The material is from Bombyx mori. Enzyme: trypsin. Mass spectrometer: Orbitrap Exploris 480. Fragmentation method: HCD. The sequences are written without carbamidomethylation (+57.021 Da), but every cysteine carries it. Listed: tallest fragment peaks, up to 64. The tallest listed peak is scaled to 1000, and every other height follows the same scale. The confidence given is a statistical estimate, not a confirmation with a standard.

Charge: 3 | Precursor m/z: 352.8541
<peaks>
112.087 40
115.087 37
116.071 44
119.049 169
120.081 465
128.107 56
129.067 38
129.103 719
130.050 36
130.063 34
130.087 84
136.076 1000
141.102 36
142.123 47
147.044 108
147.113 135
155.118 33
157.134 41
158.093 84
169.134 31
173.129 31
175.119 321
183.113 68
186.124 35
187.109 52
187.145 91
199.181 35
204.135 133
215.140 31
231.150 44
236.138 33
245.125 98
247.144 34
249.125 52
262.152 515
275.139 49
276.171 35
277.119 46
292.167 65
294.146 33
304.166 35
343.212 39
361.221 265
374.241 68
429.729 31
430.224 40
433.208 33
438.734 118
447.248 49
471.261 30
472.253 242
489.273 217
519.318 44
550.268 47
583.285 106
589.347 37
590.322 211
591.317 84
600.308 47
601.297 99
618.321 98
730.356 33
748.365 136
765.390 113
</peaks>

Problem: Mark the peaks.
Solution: y1 +R = 175.119; y2 +S = 262.152; y3 +V = 361.221; y5 +EQ = 618.321; y6 +F = 765.390; y7(2+) +K = 447.248; b2 +YK = 292.167; y1-17 = 158.093; y2-17 = 245.125; y3-18 = 343.212; y4-17 = 472.253; y4-18(2+) = 236.138; y5-18 = 600.308; y5-17 = 601.297; y6-17 = 748.365; y7-17(2+) = 438.734; b2-17 = 275.139; b4-18 = 550.268; b7-17(2+) = 433.208; VS internal = 187.109; FE-28 internal = 249.125; KF internal = 276.171; FE internal = 277.119; immonium R-17 = 112.087; immonium F = 120.081; immonium Y = 136.076

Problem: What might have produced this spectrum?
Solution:
1. YKFEQVSR: 0.99

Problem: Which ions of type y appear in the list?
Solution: y1, y2, y3, y5, y6 and y7.